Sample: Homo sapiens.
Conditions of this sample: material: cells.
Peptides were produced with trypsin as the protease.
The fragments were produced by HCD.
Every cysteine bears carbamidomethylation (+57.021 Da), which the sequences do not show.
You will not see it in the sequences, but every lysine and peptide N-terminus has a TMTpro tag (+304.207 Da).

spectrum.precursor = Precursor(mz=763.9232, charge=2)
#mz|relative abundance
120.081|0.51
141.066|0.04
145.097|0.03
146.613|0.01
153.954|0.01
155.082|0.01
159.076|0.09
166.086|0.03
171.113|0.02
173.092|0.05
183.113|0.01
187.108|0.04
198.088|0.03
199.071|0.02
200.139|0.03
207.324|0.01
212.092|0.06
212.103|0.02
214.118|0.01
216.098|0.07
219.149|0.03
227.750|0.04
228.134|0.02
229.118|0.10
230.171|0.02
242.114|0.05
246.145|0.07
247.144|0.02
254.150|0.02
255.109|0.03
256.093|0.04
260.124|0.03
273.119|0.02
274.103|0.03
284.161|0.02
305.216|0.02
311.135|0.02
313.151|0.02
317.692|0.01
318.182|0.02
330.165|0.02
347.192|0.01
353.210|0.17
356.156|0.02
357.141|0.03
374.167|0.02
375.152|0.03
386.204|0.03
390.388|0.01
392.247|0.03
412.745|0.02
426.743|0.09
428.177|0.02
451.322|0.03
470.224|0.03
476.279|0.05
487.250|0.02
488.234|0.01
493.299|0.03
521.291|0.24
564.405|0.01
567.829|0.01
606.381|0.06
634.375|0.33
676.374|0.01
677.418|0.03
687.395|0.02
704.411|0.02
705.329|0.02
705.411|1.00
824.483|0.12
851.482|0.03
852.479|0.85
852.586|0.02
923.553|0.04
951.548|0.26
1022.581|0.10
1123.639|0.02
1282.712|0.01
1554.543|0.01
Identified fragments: 246.145 [y2] | 347.192 [y3] | 392.247 [b1] | 521.291 [b2] | 634.375 [b3] | 705.411 [b4] | 852.479 [b5] | 951.548 [b6] | 1022.581 [b7] | 1123.639 [b8] | 228.134 [y2-H2O] | 229.118 [y2-NH3] | 330.165 [y3-NH3] | 386.204 [y4-H2O] | 487.250 [y5-H2O] | 488.234 [y5-NH3] | 687.395 [b4-H2O] | 493.299 [a2] | 606.381 [a3] | 677.418 [a4] | 824.483 [a5] | 923.553 [a6] | 141.066 [int. TG-H2O] | 145.097 [int. AT-CO] | 155.082 [int. AT-H2O] | 159.076 [int. TG] | 171.113 [int. VA] | 173.092 [int. AT] | 198.088 [int. TN-H2O] | 216.098 [int. TN] | 219.149 [int. FV-CO] | 242.114 [int. TGT-H2O] | 247.144 [int. FV] | 255.109 [int. GTN-H2O] | 260.124 [int. TGT] | 273.119 [int. GTN] | 318.182 [int. AFV] | 374.167 [int. TGTN] | 120.081 [imm(F)] | 305.216 [tag ion]
Ranked matches:
1. SEIAFVATGTNL 99%
Molecular formula: C62[13C]7H112N14[15N]2O22
Precursor mass error: +0.4 ppm
Explained intensity: 80%
Backbone bonds with an ion: 10 of 11
Termini: one end was not made by the enzyme
Order taken from the database: N11-L12